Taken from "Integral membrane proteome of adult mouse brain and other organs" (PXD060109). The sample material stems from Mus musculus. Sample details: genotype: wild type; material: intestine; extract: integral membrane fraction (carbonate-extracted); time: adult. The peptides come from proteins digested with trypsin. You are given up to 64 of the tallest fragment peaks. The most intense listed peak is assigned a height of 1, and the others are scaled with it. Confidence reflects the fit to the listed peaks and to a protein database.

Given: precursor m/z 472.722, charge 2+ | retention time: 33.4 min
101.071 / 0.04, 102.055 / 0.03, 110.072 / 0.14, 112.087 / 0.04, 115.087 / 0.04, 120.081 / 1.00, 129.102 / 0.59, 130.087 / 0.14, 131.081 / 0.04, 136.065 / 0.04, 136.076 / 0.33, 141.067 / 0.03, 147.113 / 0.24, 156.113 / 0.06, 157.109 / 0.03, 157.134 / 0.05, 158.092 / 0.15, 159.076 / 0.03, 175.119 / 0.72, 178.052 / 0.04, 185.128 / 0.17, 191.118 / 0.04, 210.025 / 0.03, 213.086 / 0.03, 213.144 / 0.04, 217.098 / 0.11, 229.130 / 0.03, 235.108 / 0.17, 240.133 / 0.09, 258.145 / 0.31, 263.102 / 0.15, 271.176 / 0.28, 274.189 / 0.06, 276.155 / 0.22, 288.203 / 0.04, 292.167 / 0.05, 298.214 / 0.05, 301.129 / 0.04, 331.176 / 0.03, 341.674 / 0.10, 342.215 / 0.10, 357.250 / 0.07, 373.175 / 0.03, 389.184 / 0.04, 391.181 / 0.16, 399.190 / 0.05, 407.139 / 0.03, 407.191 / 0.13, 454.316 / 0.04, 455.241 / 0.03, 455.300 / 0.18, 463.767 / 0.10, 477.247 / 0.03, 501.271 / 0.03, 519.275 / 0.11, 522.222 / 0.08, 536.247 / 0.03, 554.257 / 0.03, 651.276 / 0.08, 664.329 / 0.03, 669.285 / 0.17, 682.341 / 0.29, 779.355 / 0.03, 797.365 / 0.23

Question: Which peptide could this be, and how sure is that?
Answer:
1. FDYKDEK, probability 0.99

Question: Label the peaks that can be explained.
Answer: {"imm. F": 120.081, "y1-H2O": 129.102, "imm. Y": 136.076, "y2-H2O": 258.145, "y5": 682.341, "y1": 147.113, "y6": 797.365, "y2": 276.155, "a2": 235.108, "b5": 669.285, "y3": 391.181, "b2": 263.102, "y1-NH3": 130.087, "DYK internal": 407.191, "y4": 519.275, "y5²⁺": 341.674, "b5-H2O": 651.276, "YK internal": 292.167, "y6²⁺": 399.190, "b4-H2O": 536.247, "y4-H2O": 501.271, "imm. E": 102.055, "y6-H2O": 779.355, "b4": 554.257, "y3-H2O": 373.175, "y5-H2O": 664.329}

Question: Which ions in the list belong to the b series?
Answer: b2, b4 and b5.